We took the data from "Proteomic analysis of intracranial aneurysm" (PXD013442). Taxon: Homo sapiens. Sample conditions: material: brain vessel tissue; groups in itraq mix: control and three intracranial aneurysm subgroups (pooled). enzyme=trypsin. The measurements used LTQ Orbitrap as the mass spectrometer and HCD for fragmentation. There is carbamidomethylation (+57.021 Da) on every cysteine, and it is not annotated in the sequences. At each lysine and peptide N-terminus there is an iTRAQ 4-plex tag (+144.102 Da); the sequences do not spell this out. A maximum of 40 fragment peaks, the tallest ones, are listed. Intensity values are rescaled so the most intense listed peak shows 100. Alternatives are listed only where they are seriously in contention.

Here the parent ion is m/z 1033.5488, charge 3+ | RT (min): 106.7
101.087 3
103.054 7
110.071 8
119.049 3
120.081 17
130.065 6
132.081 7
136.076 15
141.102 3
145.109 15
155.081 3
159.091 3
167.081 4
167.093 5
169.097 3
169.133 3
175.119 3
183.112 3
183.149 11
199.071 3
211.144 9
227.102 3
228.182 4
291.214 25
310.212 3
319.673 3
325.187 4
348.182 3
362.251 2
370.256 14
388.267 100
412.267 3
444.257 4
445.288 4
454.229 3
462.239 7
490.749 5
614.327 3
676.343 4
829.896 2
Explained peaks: y1 291.214; y2 388.267; b5 676.343; y2-H2O 370.256; y4-NH3 614.327; b3-H2O 412.267; int. PL-CO 183.149; int. PL 211.144; int. PLV 310.212; int. PLN 325.187; int. PLNE 454.229; imm. H 110.071; imm. F 120.081; imm. Y 136.076; intact tag 145.109
Suggested sequence: VVSMDENFHPLNELIPLVYIQDPK (confidence 0.60)